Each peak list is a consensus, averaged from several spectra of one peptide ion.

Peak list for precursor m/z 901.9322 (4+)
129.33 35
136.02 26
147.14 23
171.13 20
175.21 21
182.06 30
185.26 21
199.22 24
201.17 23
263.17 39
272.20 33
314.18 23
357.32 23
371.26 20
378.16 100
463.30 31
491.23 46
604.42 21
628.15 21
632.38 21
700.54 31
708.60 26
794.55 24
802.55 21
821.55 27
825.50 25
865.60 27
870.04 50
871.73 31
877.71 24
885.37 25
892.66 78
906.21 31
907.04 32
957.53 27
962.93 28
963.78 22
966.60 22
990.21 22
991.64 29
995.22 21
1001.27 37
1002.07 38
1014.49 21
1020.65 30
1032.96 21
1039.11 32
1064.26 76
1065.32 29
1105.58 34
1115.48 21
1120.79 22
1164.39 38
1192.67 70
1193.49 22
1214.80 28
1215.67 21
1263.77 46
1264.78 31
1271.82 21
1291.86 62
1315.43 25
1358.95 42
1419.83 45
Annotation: 147.14 [y1]; 794.55 [y7]; 865.60 [y8]; 966.60 [y9]; 1263.77 [y12]; 632.38 [y12^2]; 1020.65 [y19^2]; 1064.26 [y20^2]; 1120.79 [y21^2]; 1164.39 [y22^2]; 1214.80 [y23^2]; 1271.82 [y24^2]; 1315.43 [y25^2]; 1358.95 [y26^2]; 906.21 [y26^3]; 962.93 [y28^3]; 1001.27 [y29^3]; 1039.11 [y30^3]; 263.17 [b2]; 378.16 [b3]; 491.23 [b4]; 604.42 [b5]; 1002.07 [b19^2]; 1264.78 [y12 13C]
Candidate peptides: {"DM(+15.99)DLLDGLSSNTSISGHENTTHPSITAFQSATLK": 0.99}
Modifications: oxidation on M2
Calculated mass: 3603.6999 Da
Intensity explained: 42%
Bonds covered: 19 of 33

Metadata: The sample was obtained from Zea mays. The fragments were produced by HCD. Low-resolution MS/MS; allow 0.5 m/z on fragment masses.